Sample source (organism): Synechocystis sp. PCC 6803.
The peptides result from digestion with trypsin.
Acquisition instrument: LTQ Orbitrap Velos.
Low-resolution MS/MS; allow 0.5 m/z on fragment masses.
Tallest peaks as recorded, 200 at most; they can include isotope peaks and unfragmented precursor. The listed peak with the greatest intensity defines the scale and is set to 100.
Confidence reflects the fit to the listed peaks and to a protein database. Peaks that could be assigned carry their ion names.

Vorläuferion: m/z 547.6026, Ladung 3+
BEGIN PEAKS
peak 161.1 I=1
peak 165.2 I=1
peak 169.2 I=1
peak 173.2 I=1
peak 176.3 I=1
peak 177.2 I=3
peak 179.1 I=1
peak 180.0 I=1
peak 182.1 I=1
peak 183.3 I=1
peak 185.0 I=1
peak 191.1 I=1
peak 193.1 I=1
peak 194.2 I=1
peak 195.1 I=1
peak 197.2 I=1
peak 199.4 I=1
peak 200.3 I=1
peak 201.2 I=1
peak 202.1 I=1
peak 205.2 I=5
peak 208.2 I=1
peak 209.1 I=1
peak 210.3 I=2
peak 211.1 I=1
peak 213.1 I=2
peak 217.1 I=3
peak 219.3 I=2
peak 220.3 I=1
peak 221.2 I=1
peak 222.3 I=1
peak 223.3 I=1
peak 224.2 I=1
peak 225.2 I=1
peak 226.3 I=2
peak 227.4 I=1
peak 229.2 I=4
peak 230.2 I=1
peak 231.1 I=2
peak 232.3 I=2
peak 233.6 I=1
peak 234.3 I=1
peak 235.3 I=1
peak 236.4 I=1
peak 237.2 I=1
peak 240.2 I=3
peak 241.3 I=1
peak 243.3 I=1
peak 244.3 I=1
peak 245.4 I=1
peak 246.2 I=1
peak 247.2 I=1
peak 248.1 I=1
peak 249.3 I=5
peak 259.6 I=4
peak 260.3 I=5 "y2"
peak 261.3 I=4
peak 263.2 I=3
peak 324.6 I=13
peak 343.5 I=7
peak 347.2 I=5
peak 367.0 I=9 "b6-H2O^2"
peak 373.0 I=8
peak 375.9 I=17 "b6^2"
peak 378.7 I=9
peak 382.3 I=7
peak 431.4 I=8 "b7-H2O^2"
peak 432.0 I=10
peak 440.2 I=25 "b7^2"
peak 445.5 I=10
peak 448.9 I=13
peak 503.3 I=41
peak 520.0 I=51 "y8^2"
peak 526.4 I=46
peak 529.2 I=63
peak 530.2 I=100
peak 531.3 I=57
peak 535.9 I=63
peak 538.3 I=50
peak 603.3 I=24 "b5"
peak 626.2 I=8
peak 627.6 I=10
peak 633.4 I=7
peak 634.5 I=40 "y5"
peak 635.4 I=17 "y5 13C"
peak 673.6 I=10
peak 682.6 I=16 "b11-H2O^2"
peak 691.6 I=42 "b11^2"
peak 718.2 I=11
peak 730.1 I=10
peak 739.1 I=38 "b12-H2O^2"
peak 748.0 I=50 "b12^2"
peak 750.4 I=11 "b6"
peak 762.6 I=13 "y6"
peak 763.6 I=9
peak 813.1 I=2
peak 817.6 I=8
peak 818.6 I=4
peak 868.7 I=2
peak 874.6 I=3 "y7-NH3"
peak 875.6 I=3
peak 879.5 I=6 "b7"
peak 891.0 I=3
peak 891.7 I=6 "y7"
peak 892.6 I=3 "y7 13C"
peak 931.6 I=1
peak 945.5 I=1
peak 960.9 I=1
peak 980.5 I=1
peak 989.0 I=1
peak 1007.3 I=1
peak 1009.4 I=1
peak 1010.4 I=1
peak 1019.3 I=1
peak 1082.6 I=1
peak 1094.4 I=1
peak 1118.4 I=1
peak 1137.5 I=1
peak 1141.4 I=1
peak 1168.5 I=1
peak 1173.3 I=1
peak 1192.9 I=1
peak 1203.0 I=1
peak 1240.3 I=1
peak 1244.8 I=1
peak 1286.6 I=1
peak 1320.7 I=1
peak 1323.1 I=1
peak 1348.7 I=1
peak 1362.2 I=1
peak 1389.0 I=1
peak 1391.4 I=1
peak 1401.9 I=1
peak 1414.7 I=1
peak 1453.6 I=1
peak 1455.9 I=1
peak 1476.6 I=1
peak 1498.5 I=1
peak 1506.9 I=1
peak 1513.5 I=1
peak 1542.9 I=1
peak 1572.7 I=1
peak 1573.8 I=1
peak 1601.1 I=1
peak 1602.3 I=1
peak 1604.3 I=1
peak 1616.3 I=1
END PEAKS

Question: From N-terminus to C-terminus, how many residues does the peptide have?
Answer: Number of residues: 13.

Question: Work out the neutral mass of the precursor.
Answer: 1639.786 Da; that is (m/z − 1.00728) times 3.

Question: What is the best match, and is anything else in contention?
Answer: RETTDM(+15.99)EQFNLLK
ID confidence: 99%